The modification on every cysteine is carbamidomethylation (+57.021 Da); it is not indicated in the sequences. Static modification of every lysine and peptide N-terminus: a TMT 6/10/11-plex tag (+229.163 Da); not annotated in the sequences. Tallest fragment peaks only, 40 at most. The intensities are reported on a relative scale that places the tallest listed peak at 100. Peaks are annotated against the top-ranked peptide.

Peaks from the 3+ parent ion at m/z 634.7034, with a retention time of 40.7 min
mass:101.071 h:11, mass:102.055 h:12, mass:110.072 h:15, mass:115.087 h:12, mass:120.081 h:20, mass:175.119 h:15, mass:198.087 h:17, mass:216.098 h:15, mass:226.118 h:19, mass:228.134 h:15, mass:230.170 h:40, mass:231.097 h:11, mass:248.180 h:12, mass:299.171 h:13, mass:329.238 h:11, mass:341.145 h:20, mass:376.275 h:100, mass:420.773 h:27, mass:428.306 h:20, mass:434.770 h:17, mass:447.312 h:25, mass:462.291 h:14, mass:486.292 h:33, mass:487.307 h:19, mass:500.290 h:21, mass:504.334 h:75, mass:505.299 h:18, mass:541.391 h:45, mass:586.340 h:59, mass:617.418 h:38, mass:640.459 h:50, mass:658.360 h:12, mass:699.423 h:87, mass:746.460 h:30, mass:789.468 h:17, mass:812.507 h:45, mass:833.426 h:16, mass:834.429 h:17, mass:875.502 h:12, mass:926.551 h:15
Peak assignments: 101.071 -> immonium Q | 102.055 -> immonium E | 198.087 -> int NT-H2O | 216.098 -> int NT | 228.134 -> int IN | 230.170 -> tag ion | 231.097 -> int TE | 376.275 -> y1 | 487.307 -> y2-NH3 | 504.334 -> y2 | 586.340 -> b4 | 617.418 -> y3 | 699.423 -> b5 | 746.460 -> y4 | 812.507 -> b6 | 875.502 -> y5 | 926.551 -> b7
Best match: GAVEIINTEELQK
Confidence: 99%
Elemental formula: C78[13C]8H146N18[15N]2O27
Mass error: +0.4 ppm
Bond coverage: 9 of 12
Organism: Oceanidesulfovibrio marinus
Measured neutral mass: 1901.088 Da
Order not fixed by the main ion series: G1-E4

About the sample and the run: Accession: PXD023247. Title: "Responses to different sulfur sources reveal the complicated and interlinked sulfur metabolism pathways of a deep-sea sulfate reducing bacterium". The analysed material came from Oceanidesulfovibrio marinus. The sample: run type: fraction series; strain: CS1; material: cells. Cleaved with trypsin. Fragmentation: HCD; instrument: Q Exactive Plus.